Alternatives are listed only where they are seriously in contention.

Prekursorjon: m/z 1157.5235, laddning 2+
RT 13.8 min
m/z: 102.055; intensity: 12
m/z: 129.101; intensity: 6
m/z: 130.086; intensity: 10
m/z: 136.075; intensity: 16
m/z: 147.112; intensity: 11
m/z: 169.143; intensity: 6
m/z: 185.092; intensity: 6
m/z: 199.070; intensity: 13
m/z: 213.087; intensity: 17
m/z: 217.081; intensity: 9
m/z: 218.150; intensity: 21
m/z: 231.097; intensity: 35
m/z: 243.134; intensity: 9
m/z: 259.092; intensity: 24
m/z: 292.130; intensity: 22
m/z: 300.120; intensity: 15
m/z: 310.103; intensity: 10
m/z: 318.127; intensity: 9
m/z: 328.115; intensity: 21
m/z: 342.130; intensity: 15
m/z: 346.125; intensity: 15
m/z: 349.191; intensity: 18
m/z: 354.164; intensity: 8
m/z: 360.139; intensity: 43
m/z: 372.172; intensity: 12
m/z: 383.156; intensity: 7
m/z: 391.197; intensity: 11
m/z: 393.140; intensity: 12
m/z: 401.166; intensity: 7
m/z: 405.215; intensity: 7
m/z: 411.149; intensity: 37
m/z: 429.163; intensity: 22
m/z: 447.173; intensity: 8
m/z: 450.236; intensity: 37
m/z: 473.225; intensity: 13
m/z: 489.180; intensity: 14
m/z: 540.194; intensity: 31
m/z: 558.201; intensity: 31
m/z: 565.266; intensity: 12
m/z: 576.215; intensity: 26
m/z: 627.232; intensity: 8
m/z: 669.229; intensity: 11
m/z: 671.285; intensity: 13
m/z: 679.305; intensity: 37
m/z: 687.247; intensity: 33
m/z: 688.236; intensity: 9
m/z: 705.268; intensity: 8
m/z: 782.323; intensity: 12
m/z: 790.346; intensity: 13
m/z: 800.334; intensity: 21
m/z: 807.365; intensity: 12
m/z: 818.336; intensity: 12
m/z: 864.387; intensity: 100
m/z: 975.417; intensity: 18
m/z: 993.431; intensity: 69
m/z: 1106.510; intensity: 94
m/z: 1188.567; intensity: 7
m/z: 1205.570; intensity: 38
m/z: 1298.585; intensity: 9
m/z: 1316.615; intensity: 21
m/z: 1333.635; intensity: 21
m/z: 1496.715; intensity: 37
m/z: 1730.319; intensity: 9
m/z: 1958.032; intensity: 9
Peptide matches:
1. ESETEELYQVIEGQNDTMAK	firm
Modified residues: none
Formula: C96H152N24O40S
Mass error: +0.3 ppm
Explained intensity: 82%
Cleavages seen: 18 of 19
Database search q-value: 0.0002
Ions assigned: a1 = 102.055; y1-H2O = 129.101; y1-NH3 = 130.086; Imm-Y = 136.075; y1 = 147.112; b2-H2O = 199.070; int ET-H2O = 213.087; b2 = 217.081; y2 = 218.150; int ET = 231.097; int EL = 243.134; int EE = 259.092; int YQ = 292.130; a3 = 318.127; b3-H2O = 328.115; int ETE-H2O = 342.130; b3 = 346.125; y3 = 349.191; int ETE = 360.139; int YQV = 391.197; int LYQ = 405.215; b4-H2O = 429.163; b4 = 447.173; y4 = 450.236; int TEEL = 473.225; int ETEE = 489.180; b5-H2O = 558.201; y5 = 565.266; b5 = 576.215; y6 = 679.305; b6-H2O = 687.247; b6 = 705.268; y7-NH3 = 790.346; b7-H2O = 800.334; y7 = 807.365; b7 = 818.336; y8 = 864.387; y9-H2O = 975.417; y9 = 993.431; y10 = 1106.510; y11-NH3 = 1188.567; y11 = 1205.570; y12-NH3 = 1316.615; y12 = 1333.635; y13 = 1496.715

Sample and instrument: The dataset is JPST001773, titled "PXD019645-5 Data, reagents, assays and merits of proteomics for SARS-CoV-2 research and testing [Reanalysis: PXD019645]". Protease used: trypsin. What were the spectra measured on? Orbitrap Fusion Lumos.